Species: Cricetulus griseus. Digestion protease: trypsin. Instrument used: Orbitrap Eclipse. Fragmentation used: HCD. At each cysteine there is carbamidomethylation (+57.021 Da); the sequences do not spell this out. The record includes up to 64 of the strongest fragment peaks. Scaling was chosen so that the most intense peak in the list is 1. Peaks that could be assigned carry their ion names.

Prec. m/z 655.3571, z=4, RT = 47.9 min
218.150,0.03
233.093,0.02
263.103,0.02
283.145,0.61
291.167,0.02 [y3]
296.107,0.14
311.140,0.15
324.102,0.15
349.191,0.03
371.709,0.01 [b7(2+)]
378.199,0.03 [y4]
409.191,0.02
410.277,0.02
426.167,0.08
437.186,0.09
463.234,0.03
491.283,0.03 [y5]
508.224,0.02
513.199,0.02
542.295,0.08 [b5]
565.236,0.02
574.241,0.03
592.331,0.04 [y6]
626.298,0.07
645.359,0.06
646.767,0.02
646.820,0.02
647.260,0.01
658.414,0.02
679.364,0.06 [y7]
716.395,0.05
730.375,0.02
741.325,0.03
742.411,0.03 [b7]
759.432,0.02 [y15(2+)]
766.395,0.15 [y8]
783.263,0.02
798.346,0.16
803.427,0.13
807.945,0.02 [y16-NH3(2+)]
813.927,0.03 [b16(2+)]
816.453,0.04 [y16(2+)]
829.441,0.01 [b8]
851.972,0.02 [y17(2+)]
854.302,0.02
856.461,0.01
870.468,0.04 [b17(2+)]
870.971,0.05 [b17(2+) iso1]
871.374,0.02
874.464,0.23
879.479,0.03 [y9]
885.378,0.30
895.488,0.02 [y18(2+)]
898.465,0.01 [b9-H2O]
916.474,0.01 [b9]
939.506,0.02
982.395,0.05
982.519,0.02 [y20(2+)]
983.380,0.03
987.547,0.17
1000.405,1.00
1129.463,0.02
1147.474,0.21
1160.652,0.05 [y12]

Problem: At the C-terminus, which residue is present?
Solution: The residue is lysine (K).

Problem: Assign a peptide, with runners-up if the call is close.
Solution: KNEAVLSSSANTQKPALLSSTLSSGK [99%]
Likely also present: YFDSGDYNMAK (2+, m/z 655.77): y2 218.150, b2 311.140, y3 349.191, b3 426.167, y4 463.234, b4 513.199, y5 626.298, y6 741.325, y7 798.346, y8 885.378, y9 1000.405, y10 1147.474